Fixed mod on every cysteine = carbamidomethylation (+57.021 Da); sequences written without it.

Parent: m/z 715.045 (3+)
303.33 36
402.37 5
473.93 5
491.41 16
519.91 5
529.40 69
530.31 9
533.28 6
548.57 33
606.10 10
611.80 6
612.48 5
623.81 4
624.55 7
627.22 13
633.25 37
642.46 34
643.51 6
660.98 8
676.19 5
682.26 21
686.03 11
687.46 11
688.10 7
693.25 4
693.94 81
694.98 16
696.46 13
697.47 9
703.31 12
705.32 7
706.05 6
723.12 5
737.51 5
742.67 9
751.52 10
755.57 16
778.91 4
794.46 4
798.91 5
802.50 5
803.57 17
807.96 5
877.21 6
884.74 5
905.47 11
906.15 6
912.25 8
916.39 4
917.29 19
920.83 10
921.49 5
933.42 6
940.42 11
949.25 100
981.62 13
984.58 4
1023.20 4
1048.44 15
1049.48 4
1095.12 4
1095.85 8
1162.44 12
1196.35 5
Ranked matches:
1. VFSGM(+15.99)GKPIDGGPEIIPEKR, 0.99
Mods: oxidation on M5; Molecular formula: C95H155N25O29S; Theoretical neutral mass: 2142.1143 Da; Explained intensity: 61%; Protein match: V-type ATP synthase beta chain (ntpB, A0A136WD19); Protein positions: 89-108; Taxon: Anaerotignum neopropionicum; Stretches of unproven order: S3-G4, G6-I9, P13-E14, P17-E18, K19-R20
Assignments:
303.33 36 y2
402.37 5 ?
473.93 5 ?
491.41 16 y8++
519.91 5 y9++
529.40 69 y4
530.31 9 y4 M+1
533.28 6 ?
548.57 33 y10++
606.10 10 y11++
611.80 6 ?
612.48 5 ?
623.81 4 ?
624.55 7 ?
627.22 13 ?
633.25 37 y18+++
642.46 34 y5
643.51 6 y5 M+1
660.98 8 ?
676.19 5 ?
682.26 21 y19+++
686.03 11 b14-H2O++
687.46 11 ?
688.10 7 ?
693.25 4 ?
693.94 81 ?
694.98 16 ?
696.46 13 ?
697.47 9 ?
703.31 12 ?
705.32 7 b7-H2O
706.05 6 ?
723.12 5 ?
737.51 5 y6-H2O
742.67 9 b15-H2O++
751.52 10 b15++
755.57 16 y6
778.91 4 ?
794.46 4 ?
798.91 5 ?
802.50 5 b8-H2O
803.57 17 y15++
807.96 5 b16++
877.21 6 y16++
884.74 5 ?
905.47 11 y17++ or a9
906.15 6 ?
912.25 8 ?
916.39 4 ?
917.29 19 ?
920.83 10 b18++
921.49 5 ?
933.42 6 b9
940.42 11 ?
949.25 100 y18++
981.62 13 y8
984.58 4 ?
1023.20 4 ?
1048.44 15 b10
1049.48 4 b10 M+1
1095.12 4 ?
1095.85 8 ?
1162.44 12 ?
1196.35 5 ?

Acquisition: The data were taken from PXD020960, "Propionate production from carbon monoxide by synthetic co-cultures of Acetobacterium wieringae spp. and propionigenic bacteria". Organisms in this study: Acetobacterium wieringae and Anaerotignum neopropionicum DSM 3847. The study asks how a synthetic co-culture of the carboxydotrophic acetogen Acetobacterium wieringae strain JM and the propionigenic Anaerotignum neopropionicum converts carbon monoxide into propionate. Co-cultures grown on CO with acetate were sampled for proteomics at the acetogenic phase (day 4) and at later propionigenic phases (days 11 and 15); gel lanes were cut into slices and measured separately. Recorded for this sample: strain: Acetobacterium wieringae strain JM + Anaerotignum neopropionicum DSM 3847; material: cell pellet; treatment: carbon monoxide with 20 mM acetate; medium: basal medium with 1 mM formate, 0.1 g/L yeast extract, 20 mM acetate, CO/N2/CO2 (50:30:20) headspace; time: day 15; extract: SDS lysate, in-gel trypsin digest; fraction: gel slice 2. Protease for the digest: trypsin. Recorded with CID fragmentation (instrument: LTQ Orbitrap). Fragment tolerance: 0.5 m/z.